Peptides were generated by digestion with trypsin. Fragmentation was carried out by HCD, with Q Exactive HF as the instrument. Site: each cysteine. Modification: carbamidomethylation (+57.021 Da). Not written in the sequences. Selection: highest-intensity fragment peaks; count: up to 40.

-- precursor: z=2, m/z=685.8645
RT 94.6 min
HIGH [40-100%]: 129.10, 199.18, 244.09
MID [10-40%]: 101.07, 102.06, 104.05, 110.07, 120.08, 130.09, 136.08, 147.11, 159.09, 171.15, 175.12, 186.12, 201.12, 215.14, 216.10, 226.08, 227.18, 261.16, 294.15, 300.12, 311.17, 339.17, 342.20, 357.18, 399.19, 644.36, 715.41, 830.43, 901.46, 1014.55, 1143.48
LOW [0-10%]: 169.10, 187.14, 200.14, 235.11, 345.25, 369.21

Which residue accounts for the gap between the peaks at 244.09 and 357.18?
Gap: 113.09 | Match: leucine or isoleucine (L/I) | Residue mass: 113.08

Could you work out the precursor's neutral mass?
Applying (m/z − 1.00728) × 2 yields 1369.714 Da.

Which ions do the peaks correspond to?
102.06: a1
129.10: y1-H2O
130.09: y1-NH3
147.11: y1
169.10: internal AP
199.18: internal II-CO
216.10: a2
226.08: b2-H2O
227.18: internal II
244.09: b2
300.12: internal PSD
339.17: b3-H2O
345.25: y3
357.18: b3
399.19: internal PSDV
644.36: y6
715.41: y7
830.43: y8
901.46: y9
1014.55: y10

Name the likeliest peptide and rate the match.
ENIIADAPSDVVK
Probability: 0.99
Other possibilities: -